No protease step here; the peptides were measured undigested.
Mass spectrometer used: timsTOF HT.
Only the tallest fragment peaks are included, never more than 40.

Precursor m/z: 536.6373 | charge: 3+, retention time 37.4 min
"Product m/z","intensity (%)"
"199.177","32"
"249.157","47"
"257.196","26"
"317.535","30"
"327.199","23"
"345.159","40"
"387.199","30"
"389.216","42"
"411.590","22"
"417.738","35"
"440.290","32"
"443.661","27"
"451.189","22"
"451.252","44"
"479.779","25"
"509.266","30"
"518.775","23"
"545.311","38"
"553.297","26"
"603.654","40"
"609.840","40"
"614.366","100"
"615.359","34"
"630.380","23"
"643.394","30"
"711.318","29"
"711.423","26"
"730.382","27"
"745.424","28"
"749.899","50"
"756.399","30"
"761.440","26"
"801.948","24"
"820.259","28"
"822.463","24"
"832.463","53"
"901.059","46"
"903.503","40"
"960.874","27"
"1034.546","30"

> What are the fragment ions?
y3 (389.216); y5 (614.366); y6 (761.440); y7 (832.463); y8 (903.503); y9 (1034.546); y10 2+ (553.297); y11 2+ (609.840); y9-NH3 2+ (509.266); a2 (249.157); int AMAA (345.159)

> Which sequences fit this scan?
IYLLAMAAFPKKQN, probability 99%

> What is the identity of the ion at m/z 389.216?
m/z: 389.216 | Ion: y3 | Description: the last 3 residues (KQN), charge 1+